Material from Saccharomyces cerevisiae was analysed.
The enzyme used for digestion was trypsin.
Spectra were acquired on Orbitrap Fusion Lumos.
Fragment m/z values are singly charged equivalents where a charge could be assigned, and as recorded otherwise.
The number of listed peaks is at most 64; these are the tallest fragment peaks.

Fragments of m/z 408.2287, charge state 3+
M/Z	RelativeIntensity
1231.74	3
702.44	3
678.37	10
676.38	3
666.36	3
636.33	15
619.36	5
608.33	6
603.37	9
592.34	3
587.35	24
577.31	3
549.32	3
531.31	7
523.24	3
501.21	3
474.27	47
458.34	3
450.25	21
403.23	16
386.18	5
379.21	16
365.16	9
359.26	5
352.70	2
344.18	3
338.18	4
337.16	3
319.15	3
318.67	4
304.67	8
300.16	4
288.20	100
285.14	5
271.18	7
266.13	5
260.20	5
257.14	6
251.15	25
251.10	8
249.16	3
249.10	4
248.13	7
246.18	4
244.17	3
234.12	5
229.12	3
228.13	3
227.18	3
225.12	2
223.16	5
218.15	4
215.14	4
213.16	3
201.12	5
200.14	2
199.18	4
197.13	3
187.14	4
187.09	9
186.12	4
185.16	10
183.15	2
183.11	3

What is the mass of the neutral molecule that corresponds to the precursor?
Using (m/z − 1.00728) × 3, the mass is 1221.664 Da.

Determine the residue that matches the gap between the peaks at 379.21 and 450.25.
A difference of 71.04 is observed; it matches alanine (A), residue mass 71.04.

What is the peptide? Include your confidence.
#1 IHQAWLADLR: confident

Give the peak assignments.
ion	m/z
DL-CO internal	201.12
a2+	223.16
DL internal	229.12
b2+	251.15
HQ internal	266.13
y2-NH3+	271.18
y2+	288.20
LAD internal	300.16
b5++	318.67
HQA internal	337.16
b3+	379.21
QAW internal	386.18
y3+	403.23
b4+	450.25
y4+	474.27
HQAW internal	523.24
y5+	587.35
a5+	608.33
b5+	636.33

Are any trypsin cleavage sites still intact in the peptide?
Count: 0.

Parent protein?
Uncharacterized protein YGR130C (YGR130C, P53278), residues 431 to 440.

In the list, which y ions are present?
y2, y3, y4 and y5.